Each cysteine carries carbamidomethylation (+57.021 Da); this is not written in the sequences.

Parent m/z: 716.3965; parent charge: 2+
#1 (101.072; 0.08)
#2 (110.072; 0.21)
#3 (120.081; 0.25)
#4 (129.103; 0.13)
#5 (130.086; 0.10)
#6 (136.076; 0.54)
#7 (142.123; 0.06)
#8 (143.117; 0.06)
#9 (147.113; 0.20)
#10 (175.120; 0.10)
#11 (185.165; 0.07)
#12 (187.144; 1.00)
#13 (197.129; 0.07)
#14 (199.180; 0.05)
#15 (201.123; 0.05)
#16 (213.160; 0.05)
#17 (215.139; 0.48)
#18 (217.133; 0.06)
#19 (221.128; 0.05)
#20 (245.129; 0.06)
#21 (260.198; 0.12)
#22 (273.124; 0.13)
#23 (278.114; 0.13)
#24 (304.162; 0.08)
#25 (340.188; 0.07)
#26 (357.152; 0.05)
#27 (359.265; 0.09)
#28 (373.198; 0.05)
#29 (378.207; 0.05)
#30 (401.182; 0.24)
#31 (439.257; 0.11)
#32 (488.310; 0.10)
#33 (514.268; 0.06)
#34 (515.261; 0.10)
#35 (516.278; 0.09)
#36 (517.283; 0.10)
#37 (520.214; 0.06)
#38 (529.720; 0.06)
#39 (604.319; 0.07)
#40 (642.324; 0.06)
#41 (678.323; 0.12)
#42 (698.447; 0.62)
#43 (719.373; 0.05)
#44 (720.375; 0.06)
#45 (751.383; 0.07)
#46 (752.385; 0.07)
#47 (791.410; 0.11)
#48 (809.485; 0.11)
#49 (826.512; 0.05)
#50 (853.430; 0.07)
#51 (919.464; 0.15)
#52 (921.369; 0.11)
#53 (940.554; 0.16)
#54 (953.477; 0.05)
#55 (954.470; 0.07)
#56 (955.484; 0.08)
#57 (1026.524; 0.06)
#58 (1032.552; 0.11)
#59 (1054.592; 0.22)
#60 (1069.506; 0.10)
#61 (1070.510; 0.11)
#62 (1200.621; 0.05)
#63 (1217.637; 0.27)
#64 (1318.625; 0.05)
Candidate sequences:
1. TLYNNQPIEVLK (high, 99%)
Modified residues: none
Monoisotopic mass: 1430.7769 Da
Precursor error: +1.1 ppm
Matched intensity: 56%
Bond coverage: 9 of 11
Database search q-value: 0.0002
Species: Gallus gallus
Identified fragments: immonium Q (101.072) | y1-18 (129.103) | y1-17 (130.086) | immonium Y (136.076) | y1 (147.113) | int VL-28 (185.165) | a2 (187.144) | b2-18 (197.129) | int VL (213.160) | b2 (215.139) | y2 (260.198) | int YN (278.114) | int PIE (340.188) | int NNQ (357.152) | y3 (359.265) | b3 (378.207) | int PIEV (439.257) | y4 (488.310) | int YNNQ (520.214) | y6 (698.447) | y7-17 (809.485) | y7 (826.512) | y8 (940.554) | y9 (1054.592) | y10-17 (1200.621)

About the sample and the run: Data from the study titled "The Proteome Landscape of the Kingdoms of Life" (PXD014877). Experimental condition: organism: Gallus gallus; fraction: high-pH fraction 7. Protease used: trypsin. MS instrument: Q Exactive | fragmentation: HCD.